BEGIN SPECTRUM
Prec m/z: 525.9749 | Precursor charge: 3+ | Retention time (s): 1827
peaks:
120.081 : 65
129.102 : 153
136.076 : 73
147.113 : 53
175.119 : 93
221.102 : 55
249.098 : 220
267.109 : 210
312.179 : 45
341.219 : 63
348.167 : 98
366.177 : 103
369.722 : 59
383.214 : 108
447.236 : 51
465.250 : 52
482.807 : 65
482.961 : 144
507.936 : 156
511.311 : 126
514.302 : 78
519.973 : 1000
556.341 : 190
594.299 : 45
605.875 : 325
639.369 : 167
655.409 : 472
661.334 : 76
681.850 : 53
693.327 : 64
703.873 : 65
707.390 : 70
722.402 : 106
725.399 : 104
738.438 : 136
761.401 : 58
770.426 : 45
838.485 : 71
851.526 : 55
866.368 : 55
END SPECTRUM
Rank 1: EHVVFLIVQKAHR
Match confidence: 99%
Modifications: none
Chemical formula: C73H118N22O17
Theoretical neutral mass: 1574.9045 Da
Precursor error: -1.1 ppm
Bonds covered: 12 of 12
Stretches of unproven order: none
Peak annotations:
ion	m/z
immonium F	120.081
y(1)	175.119
b(2)-H2O	249.098
b(2)	267.109
y(2)	312.179
int. IVQ	341.219
b(3)-H2O	348.167
b(3)	366.177
y(6)++	369.722
y(3)	383.214
b(4)-H2O	447.236
b(4)	465.250
y(8)++	482.807
y(12)+++	482.961
y(4)	511.311
parent-H2O+++	519.973
y(9)++	556.341
b(5)-H2O	594.299
y(10)++	605.875
y(5)	639.369
y(11)++	655.409
b(6)-H2O	707.390
b(6)	725.399
y(6)	738.438
b(7)	838.485
y(7)	851.526

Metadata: Sample conditions: run type: standard. MS2 fragmentation method: HCD. No biological sample was used; the peptides were synthesised.